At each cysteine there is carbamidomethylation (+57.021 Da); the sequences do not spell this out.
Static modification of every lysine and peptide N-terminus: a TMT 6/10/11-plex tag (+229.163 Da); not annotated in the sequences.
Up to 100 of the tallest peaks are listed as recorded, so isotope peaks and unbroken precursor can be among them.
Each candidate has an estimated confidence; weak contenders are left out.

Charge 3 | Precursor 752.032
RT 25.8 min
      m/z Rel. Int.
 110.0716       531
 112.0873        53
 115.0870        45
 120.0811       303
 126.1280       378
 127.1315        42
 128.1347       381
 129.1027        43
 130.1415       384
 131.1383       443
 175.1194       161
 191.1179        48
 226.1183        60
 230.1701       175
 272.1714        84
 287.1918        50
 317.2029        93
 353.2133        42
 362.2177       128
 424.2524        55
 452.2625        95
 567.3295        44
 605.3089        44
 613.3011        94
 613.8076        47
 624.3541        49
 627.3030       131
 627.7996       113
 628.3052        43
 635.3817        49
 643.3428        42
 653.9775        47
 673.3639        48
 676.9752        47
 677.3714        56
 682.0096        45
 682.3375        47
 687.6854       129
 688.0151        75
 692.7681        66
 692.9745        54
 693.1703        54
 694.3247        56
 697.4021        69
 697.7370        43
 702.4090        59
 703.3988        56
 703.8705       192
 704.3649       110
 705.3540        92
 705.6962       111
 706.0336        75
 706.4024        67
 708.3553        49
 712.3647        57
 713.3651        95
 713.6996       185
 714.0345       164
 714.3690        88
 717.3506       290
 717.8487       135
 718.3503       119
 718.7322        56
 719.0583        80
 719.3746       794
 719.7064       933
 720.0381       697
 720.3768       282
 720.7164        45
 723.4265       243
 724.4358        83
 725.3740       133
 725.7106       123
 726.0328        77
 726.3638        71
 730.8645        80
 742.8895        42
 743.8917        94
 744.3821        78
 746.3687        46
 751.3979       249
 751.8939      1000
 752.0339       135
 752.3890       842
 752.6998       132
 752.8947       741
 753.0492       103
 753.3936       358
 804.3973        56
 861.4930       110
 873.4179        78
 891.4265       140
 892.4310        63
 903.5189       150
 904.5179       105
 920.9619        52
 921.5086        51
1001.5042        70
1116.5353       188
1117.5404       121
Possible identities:
1. SPSSESSPQHPT[Phospho]PPTRPR: near certain, 99%
Formula: C89[13C]4H150N28[15N]O34P
Matched intensity: 48%
From protein: Dual specificity mitogen-activated protein kinase kinase 7 (Map2k7, Q8CE90)
Protein positions: 71-88
Species: Mus musculus
Observed mass: 2253.074 Da
Order not fixed by the main ion series: P2-S6, P8-Q9, P11-T12, P13-R16
Ion assignments: immonium H 110.0716, immonium R-NH3 112.0873, reporter 126.1280, reporter 127.1315, reporter 128.1347, reporter 130.1415, reporter 131.1383, y1 175.1194, PQ internal 226.1183, cleaved tag 230.1701, y2 272.1714, b1 317.2029, y6-H2O++ 353.2133, y6++ 362.2177, y8-H3PO4++ 452.2625, b10++ 627.3030, b10++ M+1 627.7996, b10++ M+2 628.3052, y6-NH3 706.4024, parent-H3PO4+++ 719.3746, parent-H3PO4+++ M+1 719.7064, parent-H3PO4+++ M+2 720.0381, parent-H3PO4+++ M+3 720.3768, y6 723.4265, y6 M+1 724.4358, parent+++ 752.0339, b6 804.3973, b7-H2O 873.4179, b7 891.4265, b7 M+1 892.4310, y8-H3PO4 903.5189, y8-H3PO4 M+1 904.5179, y8 1001.5042, b9 1116.5353, b9 M+1 1117.5404

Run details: The biological material was derived from Mus musculus. Sample conditions: material: liver; extract: phosphopeptides (IMAC enrichment). Protease for the digest: trypsin. Measured on Q Exactive Plus (HCD).